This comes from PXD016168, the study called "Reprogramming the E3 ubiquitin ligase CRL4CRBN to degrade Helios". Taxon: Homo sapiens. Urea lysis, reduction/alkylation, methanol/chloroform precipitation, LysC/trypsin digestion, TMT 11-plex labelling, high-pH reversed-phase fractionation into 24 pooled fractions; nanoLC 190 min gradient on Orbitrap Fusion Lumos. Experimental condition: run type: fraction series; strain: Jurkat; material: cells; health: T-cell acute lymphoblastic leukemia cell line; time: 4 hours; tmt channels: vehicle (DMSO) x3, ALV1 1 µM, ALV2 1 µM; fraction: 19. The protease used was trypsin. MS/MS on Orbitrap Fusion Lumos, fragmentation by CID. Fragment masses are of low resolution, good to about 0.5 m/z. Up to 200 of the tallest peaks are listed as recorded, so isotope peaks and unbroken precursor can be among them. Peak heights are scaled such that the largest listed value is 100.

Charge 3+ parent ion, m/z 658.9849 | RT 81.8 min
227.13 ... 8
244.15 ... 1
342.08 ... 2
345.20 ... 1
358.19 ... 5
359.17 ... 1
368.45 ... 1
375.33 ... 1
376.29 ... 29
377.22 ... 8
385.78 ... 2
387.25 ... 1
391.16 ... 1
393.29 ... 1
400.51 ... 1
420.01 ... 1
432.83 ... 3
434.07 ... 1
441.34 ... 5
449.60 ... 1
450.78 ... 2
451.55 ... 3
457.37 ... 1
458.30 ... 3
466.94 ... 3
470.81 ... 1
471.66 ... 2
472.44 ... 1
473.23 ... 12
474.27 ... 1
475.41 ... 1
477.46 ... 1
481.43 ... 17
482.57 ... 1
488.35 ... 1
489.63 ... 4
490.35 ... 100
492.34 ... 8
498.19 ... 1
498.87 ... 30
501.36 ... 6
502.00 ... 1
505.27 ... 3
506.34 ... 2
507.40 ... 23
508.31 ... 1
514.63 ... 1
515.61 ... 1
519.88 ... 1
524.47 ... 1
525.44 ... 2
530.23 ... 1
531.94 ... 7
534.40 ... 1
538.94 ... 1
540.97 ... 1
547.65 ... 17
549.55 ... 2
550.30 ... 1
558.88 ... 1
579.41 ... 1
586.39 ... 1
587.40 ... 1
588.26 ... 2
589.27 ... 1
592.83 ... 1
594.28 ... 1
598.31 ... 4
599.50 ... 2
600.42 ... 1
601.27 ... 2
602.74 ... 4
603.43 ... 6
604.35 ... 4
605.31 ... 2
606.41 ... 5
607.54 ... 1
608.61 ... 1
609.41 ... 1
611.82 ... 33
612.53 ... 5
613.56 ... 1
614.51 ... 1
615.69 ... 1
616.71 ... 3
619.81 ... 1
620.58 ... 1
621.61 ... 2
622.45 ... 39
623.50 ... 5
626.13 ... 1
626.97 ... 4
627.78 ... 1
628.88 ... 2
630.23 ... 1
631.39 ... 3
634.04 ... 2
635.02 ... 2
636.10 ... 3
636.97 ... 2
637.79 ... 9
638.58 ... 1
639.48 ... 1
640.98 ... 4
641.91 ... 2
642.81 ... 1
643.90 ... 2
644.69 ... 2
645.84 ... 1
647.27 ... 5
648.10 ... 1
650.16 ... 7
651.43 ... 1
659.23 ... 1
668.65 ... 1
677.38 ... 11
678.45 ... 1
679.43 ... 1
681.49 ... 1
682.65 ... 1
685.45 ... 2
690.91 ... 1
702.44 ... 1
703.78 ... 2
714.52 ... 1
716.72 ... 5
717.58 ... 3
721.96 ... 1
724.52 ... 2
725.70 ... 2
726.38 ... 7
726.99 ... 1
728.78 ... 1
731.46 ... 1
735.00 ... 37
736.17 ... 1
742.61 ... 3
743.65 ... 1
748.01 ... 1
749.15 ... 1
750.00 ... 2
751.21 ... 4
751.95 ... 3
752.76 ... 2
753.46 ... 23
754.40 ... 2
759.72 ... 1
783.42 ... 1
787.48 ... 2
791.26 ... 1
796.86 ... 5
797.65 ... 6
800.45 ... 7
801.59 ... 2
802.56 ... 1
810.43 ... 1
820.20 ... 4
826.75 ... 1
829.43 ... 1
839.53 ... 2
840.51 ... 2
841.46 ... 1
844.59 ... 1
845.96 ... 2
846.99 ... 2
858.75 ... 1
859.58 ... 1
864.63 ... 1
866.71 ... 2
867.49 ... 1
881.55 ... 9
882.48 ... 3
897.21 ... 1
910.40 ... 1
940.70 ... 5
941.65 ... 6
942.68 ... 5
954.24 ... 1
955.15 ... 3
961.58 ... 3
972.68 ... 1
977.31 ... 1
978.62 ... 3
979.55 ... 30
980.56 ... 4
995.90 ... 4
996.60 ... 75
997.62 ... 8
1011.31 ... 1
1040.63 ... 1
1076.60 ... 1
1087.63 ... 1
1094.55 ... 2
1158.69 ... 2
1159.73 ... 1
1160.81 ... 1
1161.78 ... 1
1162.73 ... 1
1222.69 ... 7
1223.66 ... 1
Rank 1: [+229.1629]-YVNM[+15.9949]QDPEMDMK[+229.1629], 0.99
Theoretical neutral mass: 1973.9303 Da
Precursor mass error: +1.3 ppm
Bond coverage: 7 of 11
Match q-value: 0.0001
Protein: NADH dehydrogenase [ubiquinone] iron-sulfur protein 8, mitochondrial (NDUFS8, O00217)
Order taken from the database: Y1-V2, M4-Q5, P7-M9
Annotation:
376.29,y1
377.22,y1 13C
481.43,y6-H2O++
490.35,y6++
492.34,b2
498.87,b6++
507.40,y2
508.31,y2 13C
547.65,b7++ or y7++
606.41,b3
607.54,b3 13C
611.82,y8++ or b8++
622.45,y3
623.50,y3 13C
677.38,b9++
735.00,b10++
753.46,y4 or b4
800.45,b11++
881.55,b5
961.58,y6-H2O
979.55,y6
980.56,y6 13C
996.60,b6
997.62,b6 13C
1094.55,y7